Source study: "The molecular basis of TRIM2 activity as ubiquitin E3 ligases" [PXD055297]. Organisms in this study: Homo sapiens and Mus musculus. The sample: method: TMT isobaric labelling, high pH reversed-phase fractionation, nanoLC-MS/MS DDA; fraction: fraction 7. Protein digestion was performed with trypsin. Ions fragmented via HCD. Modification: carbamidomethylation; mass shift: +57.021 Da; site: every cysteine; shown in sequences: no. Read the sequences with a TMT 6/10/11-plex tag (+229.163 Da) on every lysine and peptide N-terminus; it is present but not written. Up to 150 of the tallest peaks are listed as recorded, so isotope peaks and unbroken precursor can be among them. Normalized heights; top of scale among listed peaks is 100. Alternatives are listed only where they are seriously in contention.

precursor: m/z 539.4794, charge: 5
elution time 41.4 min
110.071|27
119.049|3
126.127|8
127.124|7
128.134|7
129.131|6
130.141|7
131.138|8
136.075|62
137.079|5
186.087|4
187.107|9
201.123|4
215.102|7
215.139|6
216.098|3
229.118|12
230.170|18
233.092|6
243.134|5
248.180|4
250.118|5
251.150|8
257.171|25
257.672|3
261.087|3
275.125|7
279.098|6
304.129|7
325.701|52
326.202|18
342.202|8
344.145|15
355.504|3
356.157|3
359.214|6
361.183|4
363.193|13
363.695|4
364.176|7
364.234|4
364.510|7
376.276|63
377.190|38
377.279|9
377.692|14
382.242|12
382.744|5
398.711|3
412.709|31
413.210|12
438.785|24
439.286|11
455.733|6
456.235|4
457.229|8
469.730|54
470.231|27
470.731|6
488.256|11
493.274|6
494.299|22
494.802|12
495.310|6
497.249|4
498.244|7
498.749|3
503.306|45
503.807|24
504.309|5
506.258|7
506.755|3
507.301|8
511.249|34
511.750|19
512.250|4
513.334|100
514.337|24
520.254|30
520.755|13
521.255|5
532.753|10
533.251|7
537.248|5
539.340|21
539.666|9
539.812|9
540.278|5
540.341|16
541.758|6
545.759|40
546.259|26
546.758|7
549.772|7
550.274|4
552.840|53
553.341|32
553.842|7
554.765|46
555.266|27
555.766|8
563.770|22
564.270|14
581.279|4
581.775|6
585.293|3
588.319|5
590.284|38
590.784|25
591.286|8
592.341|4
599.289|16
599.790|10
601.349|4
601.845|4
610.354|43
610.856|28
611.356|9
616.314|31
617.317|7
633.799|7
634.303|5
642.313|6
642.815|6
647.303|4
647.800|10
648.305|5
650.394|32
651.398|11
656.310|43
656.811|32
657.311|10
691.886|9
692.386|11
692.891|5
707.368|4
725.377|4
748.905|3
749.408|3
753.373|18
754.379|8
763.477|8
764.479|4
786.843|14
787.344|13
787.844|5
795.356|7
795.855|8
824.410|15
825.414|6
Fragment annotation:
y(1): 376.276
y(2): 513.334
y(2) 2+: 257.171
y(3): 650.394
y(3) 2+: 325.701
y(4): 763.477
y(4) 2+: 382.242
y(5) 2+: 438.785
y(6) 2+: 503.306
y(7) 2+: 552.840
y(8) 2+: 610.354
y(9) 2+: 691.886
y(10) 2+: 748.905
b(1): 359.214
b(2): 488.256
b(3): 616.314
b(4): 753.373
b(4) 2+: 377.190
b(5): 824.410
b(5) 2+: 412.709
b(6) 2+: 469.730
b(7) 2+: 520.254
b(8) 2+: 563.770
b(9) 2+: 599.289
b(10) 2+: 656.310
b(12) 2+: 795.356
y(6)-H2O 2+: 494.299
y(8)-H2O 2+: 601.349
y(8)-NH3 2+: 601.845
b(7)-H2O 2+: 511.249
b(8)-H2O 2+: 554.765
b(9)-H2O 2+: 590.284
b(10)-H2O 2+: 647.303
b(10)-NH3 2+: 647.800
b(12)-NH3 2+: 786.843
a(3): 588.319
a(4): 725.377
int AN: 186.087
int DV-CO: 187.107
int VE-CO: 201.123
int DV: 215.102
int EL-CO: 215.139
int NT: 216.098
int VE: 229.118
int EL: 243.134
int LH: 251.150
int HH: 275.125
int YD: 279.098
int VEL: 342.202
int DVE: 344.145
int LLH: 364.234
int DVEL: 457.229
int ELLH: 493.274
immonium H: 110.071
immonium Y: 136.075
tag ion: 230.170
reporter ion: 126.127
reporter ion: 127.124
reporter ion: 128.134
reporter ion: 129.131
reporter ion: 130.141
reporter ion: 131.138
immonium Y M+1: 137.079
y(2) 2+ M+1: 257.672
y(3) 2+ M+1: 326.202
y(1) M+1: 377.279
b(4) 2+ M+1: 377.692
y(4) 2+ M+1: 382.744
b(5) 2+ M+1: 413.210
y(5) 2+ M+1: 439.286
b(6) 2+ M+1: 470.231
b(6) 2+ M+2: 470.731
y(6)-H2O 2+ M+1: 494.802
y(6) 2+ M+1: 503.807
y(6) 2+ M+2: 504.309
b(7)-H2O 2+ M+1: 511.750
b(7)-H2O 2+ M+2: 512.250
y(2) M+1: 514.337
b(7) 2+ M+1: 520.755
b(7) 2+ M+2: 521.255
y(7) 2+ M+1: 553.341
y(7) 2+ M+2: 553.842
b(8)-H2O 2+ M+1: 555.266
b(8)-H2O 2+ M+2: 555.766
b(8) 2+ M+1: 564.270
b(9)-H2O 2+ M+1: 590.784
b(9)-H2O 2+ M+2: 591.286
b(9) 2+ M+1: 599.790
y(8) 2+ M+1: 610.856
y(8) 2+ M+2: 611.356
b(3) M+1: 617.317
b(10)-NH3 2+ M+1: 648.305
y(3) M+1: 651.398
b(10) 2+ M+1: 656.811
b(10) 2+ M+2: 657.311
y(9) 2+ M+1: 692.386
y(9) 2+ M+2: 692.891
y(10) 2+ M+1: 749.408
b(4) M+1: 754.379
y(4) M+1: 764.479
b(12)-NH3 2+ M+1: 787.344
b(12)-NH3 2+ M+2: 787.844
b(12) 2+ M+1: 795.855
b(5) M+1: 825.414
Peptide matches: {"EEQHANTSANYDVELLHHK": 0.99}
PTMs: only the fixed ones
Measured neutral mass: 2692.361 Da